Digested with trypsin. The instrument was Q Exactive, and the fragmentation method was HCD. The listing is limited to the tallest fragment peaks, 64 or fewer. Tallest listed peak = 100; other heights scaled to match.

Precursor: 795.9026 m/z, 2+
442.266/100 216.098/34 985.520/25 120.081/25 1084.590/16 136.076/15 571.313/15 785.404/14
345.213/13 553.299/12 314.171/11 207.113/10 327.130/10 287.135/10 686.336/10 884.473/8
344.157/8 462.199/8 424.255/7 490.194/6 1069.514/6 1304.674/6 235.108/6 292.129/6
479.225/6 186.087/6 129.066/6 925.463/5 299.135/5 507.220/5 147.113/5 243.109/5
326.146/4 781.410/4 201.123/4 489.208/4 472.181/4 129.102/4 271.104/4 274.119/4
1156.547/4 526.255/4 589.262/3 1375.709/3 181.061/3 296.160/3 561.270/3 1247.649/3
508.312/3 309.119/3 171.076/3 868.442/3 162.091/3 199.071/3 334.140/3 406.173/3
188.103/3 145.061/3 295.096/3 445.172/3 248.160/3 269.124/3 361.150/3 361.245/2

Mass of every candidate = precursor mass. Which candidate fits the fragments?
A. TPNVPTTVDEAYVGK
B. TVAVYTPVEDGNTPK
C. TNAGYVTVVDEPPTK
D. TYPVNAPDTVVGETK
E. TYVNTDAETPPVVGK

Result: C, TNAGYVTVVDEPPTK. b and y ions matched: 2 for A, 3 for B, 17 for C, 2 for D and 1 for E.

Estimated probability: 99%
Marked peaks: internal-AG (129.066) | y_1-H2O (129.102) | imm. Y (136.076) | y_1 (147.113) | internal-NA (186.087) | a_2 (188.103) | b_2-NH3 (199.071) | internal-VT (201.123) | b_2 (216.098) | internal-NAG (243.109) | y_2 (248.160) | b_3-H2O (269.124) | b_3 (287.135) | internal-AGY (292.129) | internal-PPT (296.160) | internal-VVD (314.171) | b_4-H2O (326.146) | b_4-NH3 (327.130) | b_4 (344.157) | y_3 (345.213) | internal-NAGY (406.173) | y_4-H2O (424.255) | y_4 (442.266) | a_5 (479.225) | b_5-H2O (489.208) | b_5-NH3 (490.194) | b_5 (507.220) | y_5-H2O (553.299) | y_5 (571.313) | b_6-NH3 (589.262) | y_6 (686.336) | y_7 (785.404) | y_8 (884.473) | y_9 (985.520) | y_10 (1084.590) | y_11 (1247.649) | y_12 (1304.674) | y_13 (1375.709)